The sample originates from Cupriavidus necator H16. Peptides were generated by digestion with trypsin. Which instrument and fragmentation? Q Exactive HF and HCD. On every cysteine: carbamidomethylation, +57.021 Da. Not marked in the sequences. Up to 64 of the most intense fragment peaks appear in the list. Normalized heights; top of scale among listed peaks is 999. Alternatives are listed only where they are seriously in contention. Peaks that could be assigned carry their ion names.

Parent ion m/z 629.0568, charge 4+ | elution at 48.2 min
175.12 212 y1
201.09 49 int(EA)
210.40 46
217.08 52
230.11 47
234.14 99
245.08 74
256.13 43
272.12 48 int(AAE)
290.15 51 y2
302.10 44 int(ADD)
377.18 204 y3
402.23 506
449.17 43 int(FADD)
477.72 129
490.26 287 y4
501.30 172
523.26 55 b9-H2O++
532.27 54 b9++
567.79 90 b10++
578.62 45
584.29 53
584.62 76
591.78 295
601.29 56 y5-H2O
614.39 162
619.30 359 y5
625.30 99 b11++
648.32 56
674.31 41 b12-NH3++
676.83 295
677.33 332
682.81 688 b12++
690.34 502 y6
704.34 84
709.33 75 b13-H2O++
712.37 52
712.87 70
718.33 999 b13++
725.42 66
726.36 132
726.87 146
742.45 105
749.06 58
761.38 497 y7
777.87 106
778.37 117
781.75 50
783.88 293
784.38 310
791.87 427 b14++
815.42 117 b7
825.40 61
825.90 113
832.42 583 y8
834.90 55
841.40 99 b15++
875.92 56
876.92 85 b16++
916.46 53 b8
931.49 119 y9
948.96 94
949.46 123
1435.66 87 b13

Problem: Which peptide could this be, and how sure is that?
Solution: LEAHHQVTFADDAFVAAAELSDR
How sure: very high, 99%

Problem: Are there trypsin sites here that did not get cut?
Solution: Missed sites: 0.

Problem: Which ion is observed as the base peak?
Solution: The m/z 718.33 peak is b13++, meaning the first 13 residues (LEAHHQVTFADDA), charge 2+.

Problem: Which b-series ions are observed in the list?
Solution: b7, b8, b9, b10, b11, b12, b13, b14, b15 and b16.